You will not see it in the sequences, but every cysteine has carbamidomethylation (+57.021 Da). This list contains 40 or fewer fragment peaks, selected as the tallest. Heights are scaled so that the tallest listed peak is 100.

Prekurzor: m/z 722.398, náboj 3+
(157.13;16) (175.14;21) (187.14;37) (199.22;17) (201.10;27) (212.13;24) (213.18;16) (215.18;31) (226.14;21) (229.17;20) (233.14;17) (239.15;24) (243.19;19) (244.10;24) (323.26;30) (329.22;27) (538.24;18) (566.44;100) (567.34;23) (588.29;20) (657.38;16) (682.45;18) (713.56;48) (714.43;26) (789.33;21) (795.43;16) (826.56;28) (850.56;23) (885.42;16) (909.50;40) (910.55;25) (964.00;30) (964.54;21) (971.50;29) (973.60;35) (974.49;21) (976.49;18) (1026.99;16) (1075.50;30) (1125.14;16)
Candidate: CPAPE(me)LLGGPSVFLFPPKPK
Est. probability: 80%
Other candidates: something unlisted - 20%
Peak labels:
mz,ion
244.10,y2
329.22,b3
566.44,y5
567.34,y5 M+1
657.38,y12 2+
682.45,b6
713.56,y6
714.43,y6 M+1
795.43,b7
826.56,y7
909.50,b9
910.55,b9 M+1
973.60,y8
974.49,y8 M+1

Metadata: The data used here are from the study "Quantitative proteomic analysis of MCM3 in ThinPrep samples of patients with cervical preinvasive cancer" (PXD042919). Sample: Homo sapiens. The sample: material: cervical cytology cells (ThinPrep liquid-based sample); method: Orbitrap Fusion, DDA. Proteolysis was carried out with trypsin. Fragment tolerance: 0.5 m/z.